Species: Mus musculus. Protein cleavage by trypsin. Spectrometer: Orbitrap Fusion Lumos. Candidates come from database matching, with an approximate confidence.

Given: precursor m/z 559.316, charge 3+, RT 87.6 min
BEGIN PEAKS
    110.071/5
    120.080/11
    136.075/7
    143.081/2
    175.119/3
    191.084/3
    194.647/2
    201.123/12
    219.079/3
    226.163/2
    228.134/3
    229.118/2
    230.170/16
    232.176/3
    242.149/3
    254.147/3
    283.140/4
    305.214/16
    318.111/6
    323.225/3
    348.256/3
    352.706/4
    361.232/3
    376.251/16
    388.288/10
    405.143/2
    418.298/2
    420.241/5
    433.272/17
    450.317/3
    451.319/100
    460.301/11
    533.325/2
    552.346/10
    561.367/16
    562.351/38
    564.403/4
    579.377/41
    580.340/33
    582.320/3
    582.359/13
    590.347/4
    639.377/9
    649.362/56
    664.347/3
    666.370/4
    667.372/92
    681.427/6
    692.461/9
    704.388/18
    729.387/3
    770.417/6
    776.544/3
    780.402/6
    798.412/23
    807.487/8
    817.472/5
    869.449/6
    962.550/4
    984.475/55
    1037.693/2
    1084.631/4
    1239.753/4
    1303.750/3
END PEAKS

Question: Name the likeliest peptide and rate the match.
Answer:
* [TMTpro]-AGFSMADLQK[TMTpro] | 99%

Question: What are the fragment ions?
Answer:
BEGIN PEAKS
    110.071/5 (?)
    120.080/11 (imm F)
    136.075/7 (?)
    143.081/2 (?)
    175.119/3 (?)
    191.084/3 (internal SM-CO)
    194.647/2 (?)
    201.123/12 (internal DL-CO)
    219.079/3 (internal SM)
    226.163/2 (y1^2)
    228.134/3 (?)
    229.118/2 (internal DL)
    230.170/16 (?)
    232.176/3 (?)
    242.149/3 (internal LQ)
    254.147/3 (?)
    283.140/4 (?)
    305.214/16 (cleaved tag)
    318.111/6 (internal MAD)
    323.225/3 (?)
    348.256/3 (a1)
    352.706/4 (?)
    361.232/3 (?)
    376.251/16 (b1)
    388.288/10 (?)
    405.143/2 (internal SMAD)
    418.298/2 (?)
    420.241/5 (?)
    433.272/17 (b2)
    450.317/3 (?)
    451.319/100 (y1)
    460.301/11 (?)
    533.325/2 (?)
    552.346/10 (a3)
    561.367/16 (y2-H2O)
    562.351/38 (y2-NH3)
    564.403/4 (?)
    579.377/41 (y2)
    580.340/33 (b3)
    582.320/3 (?)
    582.359/13 (?)
    590.347/4 (?)
    639.377/9 (a4)
    649.362/56 (b4-H2O)
    664.347/3 (?)
    666.370/4 (?)
    667.372/92 (b4)
    681.427/6 (?)
    692.461/9 (y3)
    704.388/18 (?)
    729.387/3 (?)
    770.417/6 (a5)
    776.544/3 (?)
    780.402/6 (b5-H2O)
    798.412/23 (b5)
    807.487/8 (y4)
    817.472/5 (?)
    869.449/6 (b6)
    962.550/4 (?)
    984.475/55 (b7)
    1037.693/2 (?)
    1084.631/4 (?)
    1239.753/4 (?)
    1303.750/3 (?)
END PEAKS

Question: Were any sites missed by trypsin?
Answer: The peptide contains none.